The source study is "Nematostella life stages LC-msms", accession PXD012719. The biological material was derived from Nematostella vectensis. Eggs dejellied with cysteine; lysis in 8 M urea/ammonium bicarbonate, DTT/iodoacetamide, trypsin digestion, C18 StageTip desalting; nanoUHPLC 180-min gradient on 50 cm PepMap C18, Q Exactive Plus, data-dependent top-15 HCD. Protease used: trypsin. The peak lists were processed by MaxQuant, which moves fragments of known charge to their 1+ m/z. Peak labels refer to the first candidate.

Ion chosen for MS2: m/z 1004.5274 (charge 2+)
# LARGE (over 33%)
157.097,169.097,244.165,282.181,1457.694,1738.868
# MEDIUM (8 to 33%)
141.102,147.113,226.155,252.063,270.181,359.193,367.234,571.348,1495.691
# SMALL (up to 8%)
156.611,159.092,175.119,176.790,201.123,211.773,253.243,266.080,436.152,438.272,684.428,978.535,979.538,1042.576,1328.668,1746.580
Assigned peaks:
141.102 internal PA-28
147.113 y1
157.097 b1
169.097 internal PA
201.123 internal LS
226.155 y2-18
244.165 y2
270.181 b2
282.181 internal LPA
359.193 y3
367.234 b3
438.272 b4
571.348 y5
684.428 y6
978.535 y8
979.538 y8 isotope
1457.694 y12
1738.868 y15
Proposed peptides: {"(+43.01)-LLPALSDNYMYLLVDPK": 0.90}
Mods: carbamylation on the N-terminus; Molecular formula: C93H146N20O27S; Calculated monoisotopic mass: 2007.0387 Da; Mass error: +0.8 ppm; Share of listed intensity explained: 86%; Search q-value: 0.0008; Stretches of unproven order: S6-Y9, M10-Y11, L13-V14